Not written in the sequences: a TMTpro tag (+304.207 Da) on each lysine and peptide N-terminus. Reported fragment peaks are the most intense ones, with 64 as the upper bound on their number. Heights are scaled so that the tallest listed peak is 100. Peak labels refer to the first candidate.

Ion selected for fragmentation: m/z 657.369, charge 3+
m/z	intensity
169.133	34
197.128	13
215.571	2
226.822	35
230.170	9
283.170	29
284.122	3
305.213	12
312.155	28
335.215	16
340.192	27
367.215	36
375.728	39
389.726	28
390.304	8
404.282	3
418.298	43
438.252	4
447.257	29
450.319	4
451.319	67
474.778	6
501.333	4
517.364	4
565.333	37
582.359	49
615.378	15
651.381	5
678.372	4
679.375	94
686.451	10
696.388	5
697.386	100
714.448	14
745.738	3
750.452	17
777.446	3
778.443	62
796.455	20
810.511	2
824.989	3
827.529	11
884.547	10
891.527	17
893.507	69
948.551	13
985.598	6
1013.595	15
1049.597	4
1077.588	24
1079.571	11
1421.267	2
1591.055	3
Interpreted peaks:
451.32	y1
582.36	y2
697.39	y3
796.46	y4
893.51	y5
447.26	y5 2+
1079.57	y7
418.30	b1
565.33	b2
679.38	b3
778.44	b4
891.53	b5
948.55	b6
1077.59	b7
283.17	y2-NH3 2+
340.19	y3-H2O 2+
389.73	y4-H2O 2+
438.25	y5-H2O 2+
501.33	b2-CH4SO
615.38	b3-CH4SO
714.45	b4-CH4SO
827.53	b5-CH4SO
884.55	b6-CH4SO
1013.60	b7-CH4SO
390.30	a1
651.38	a3
750.45	a4
1049.60	a7
169.13	internal PV-CO
197.13	internal PV
284.12	internal GEP
312.16	internal PVD
305.21	tag ion
Putative peptide: IM(ox)NVLGEPVDMK (confident, 99%)
Mods: oxidation on M2 | Calculated mass: 1969.0874 Da | Matched intensity: 83% | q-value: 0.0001 | Measured neutral mass: 1969.085 Da

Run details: Proteolysis: trypsin. The instrument in this experiment was Orbitrap Fusion Lumos.